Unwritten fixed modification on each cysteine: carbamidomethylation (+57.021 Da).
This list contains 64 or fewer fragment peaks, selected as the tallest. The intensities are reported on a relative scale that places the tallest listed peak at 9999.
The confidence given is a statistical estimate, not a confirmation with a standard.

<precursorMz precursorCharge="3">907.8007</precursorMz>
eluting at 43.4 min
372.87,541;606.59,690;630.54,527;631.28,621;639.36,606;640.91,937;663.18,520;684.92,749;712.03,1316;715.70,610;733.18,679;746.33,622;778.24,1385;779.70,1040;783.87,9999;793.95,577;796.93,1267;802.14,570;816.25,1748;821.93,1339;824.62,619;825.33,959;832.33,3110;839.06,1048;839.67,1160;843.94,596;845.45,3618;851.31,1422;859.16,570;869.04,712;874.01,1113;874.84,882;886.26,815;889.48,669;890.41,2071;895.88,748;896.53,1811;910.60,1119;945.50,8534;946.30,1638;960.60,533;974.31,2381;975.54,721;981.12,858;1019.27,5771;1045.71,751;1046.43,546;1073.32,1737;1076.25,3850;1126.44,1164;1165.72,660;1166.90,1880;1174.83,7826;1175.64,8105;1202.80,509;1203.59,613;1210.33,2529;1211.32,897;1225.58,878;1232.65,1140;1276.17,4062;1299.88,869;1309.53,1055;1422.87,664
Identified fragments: 631.28 is y6 | 746.33 is y7 +D | 859.16 is y8 +I | 974.31 is y9 +D | 1073.32 is y10 +V | 1210.33 is y11 +H | 1309.53 is y12 +V | 712.03 is y13^2 +I | 796.93 is y15^2 +AV | 945.50 is y18^2 +APE | 1019.27 is y19^2 +F | 1076.25 is y20^2 +N | 1126.44 is y21^2 +T | 1174.83 is y22^2 +P | 783.87 is y22^3 | 1232.65 is y23^2 +D | 821.93 is y23^3 | 1276.17 is y24^2 +S | 851.31 is y24^3 | 372.87 is b4 | 832.33 is b8 | 825.33 is b16^2 | 1202.80 is b23^2 | 886.26 is b9-NH3 | 1211.32 is y11 iso1
Peptide matches:
1. VASDPTNFAPEAVIVHVDIDNAELGK, confident
Theoretical neutral mass: 2720.3657 Da
Matched intensity: 58%
Protein: Acetolactate synthase (C8U37_10844, A0A2T5IKX7)
Location: 292-317
Species: Trichococcus patagoniensis
Neutral mass: 2720.380 Da

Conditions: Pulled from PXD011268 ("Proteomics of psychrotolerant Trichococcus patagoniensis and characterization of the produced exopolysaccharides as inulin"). The biological material was derived from Trichococcus patagoniensis. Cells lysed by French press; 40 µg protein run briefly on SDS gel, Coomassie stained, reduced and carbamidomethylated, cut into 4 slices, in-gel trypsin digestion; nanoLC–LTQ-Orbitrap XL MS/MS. The sample: strain: DSM 18806T; material: cells; treatment: growth at 30 °C; extract: French press lysate, in-gel tryptic digest; fraction: gel slice b. Digested with trypsin. Tandem mass spectra were obtained by CID. Fragments were measured at unit resolution, so match them within 0.5 m/z.